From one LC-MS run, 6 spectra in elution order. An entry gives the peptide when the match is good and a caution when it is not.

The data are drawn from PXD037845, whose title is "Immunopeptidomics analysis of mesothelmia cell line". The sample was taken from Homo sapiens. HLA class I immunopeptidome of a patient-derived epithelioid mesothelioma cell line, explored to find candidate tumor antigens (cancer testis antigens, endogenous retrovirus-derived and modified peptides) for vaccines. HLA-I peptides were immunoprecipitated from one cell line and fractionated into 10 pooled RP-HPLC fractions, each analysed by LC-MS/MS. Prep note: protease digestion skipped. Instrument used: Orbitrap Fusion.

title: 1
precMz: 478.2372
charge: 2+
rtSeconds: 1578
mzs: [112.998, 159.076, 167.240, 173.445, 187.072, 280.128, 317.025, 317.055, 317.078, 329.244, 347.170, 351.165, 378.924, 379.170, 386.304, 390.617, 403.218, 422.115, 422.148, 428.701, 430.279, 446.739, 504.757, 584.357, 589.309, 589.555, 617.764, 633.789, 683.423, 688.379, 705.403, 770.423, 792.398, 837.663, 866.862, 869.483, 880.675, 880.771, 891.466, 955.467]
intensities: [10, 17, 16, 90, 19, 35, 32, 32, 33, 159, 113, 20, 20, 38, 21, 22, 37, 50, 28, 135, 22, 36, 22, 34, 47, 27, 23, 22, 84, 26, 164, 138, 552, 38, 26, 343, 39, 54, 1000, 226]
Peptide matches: none found

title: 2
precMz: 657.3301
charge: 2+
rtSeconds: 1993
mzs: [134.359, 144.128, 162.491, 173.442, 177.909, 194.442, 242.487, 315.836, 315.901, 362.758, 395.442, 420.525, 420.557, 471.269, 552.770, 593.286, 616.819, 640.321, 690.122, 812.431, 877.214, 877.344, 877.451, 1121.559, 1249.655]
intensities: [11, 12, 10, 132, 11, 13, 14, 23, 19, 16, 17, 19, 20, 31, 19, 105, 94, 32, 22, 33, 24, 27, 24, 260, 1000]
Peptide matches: no peptide assigned

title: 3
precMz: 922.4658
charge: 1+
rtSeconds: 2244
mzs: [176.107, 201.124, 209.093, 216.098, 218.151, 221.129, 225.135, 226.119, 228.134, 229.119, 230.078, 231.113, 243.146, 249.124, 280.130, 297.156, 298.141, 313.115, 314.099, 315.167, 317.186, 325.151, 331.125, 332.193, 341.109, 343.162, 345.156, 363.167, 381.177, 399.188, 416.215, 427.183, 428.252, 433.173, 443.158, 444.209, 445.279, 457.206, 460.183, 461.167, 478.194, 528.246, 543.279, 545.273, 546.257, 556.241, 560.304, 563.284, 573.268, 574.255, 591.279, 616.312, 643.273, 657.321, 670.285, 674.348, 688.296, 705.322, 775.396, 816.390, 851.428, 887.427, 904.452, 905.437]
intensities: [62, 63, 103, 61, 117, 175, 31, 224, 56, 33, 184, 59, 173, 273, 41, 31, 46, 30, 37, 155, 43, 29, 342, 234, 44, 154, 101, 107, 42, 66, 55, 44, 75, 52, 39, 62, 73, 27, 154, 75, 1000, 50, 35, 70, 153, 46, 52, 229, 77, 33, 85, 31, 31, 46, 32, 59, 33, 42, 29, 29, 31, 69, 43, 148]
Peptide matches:
1. FTNDINKA | 98%
Modified residues: none
Calculated mass: 921.4556 Da
Share of listed intensity explained: 71%
Order taken from the database: K7-A8
Assigned peaks:
int. DI-CO: 201.12
int. TN: 216.10
y2: 218.15
a2: 221.13
int. IN: 228.13
int. DI: 229.12
int. ND: 230.08
int. NK: 243.15
b2: 249.12
int. TND-H2O: 313.12
int. TND: 331.13
y3: 332.19
int. NDI: 343.16
b3: 363.17
y4-NH3: 428.25
int. TNDI: 444.21
y4: 445.28
int. NDIN: 457.21
b4-H2O: 460.18
b4-NH3: 461.17
b4: 478.19
y5-NH3: 543.28
y5: 560.30
a5: 563.28
b5-H2O: 573.27
b5-NH3: 574.26
b5: 591.28
y6-NH3: 657.32
y6: 674.35
b6-NH3: 688.30
b6: 705.32
y7: 775.40
b7-NH3: 816.39
precursor-H2O: 904.45
precursor-NH3: 905.44

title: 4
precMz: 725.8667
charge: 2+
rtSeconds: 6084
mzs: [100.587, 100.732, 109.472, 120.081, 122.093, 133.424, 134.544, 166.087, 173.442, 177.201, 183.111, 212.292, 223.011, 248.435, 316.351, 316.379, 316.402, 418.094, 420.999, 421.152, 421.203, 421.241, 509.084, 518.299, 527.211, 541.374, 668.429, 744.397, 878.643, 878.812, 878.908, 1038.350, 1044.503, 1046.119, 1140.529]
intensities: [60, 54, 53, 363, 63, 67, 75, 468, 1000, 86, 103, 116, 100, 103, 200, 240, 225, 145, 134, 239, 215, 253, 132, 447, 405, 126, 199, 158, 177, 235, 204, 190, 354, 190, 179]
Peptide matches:
1. KEFLPEGQDIGAF | 90%
Modified residues: none
Calculated mass: 1449.7140 Da
Share of listed intensity explained: 30%
Order taken from the database: K1-L4, P5-E6, G7-D9, I10-A12
Assigned peaks:
imm. F: 120.08
y1: 166.09
b4: 518.30
int. PEGQD: 527.21
b6: 744.40
b9: 1044.50

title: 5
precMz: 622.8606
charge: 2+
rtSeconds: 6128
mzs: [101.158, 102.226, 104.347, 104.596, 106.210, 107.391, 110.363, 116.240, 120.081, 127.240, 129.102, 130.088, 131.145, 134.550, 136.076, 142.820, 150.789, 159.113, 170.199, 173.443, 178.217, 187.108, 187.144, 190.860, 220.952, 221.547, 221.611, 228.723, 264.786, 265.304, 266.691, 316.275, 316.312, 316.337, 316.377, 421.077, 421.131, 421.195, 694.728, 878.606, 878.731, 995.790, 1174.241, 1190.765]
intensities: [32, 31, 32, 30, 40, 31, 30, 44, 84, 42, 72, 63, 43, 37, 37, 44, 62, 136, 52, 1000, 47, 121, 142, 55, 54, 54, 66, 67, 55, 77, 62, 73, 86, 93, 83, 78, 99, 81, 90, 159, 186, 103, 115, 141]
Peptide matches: no reliable match

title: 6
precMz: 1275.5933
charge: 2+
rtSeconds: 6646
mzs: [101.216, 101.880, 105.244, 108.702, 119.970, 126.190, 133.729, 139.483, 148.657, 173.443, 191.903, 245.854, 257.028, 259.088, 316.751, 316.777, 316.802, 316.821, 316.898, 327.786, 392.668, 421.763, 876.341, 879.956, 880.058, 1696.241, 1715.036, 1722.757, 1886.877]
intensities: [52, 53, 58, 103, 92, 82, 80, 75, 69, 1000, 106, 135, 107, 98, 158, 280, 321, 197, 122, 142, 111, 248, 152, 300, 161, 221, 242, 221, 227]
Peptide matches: none found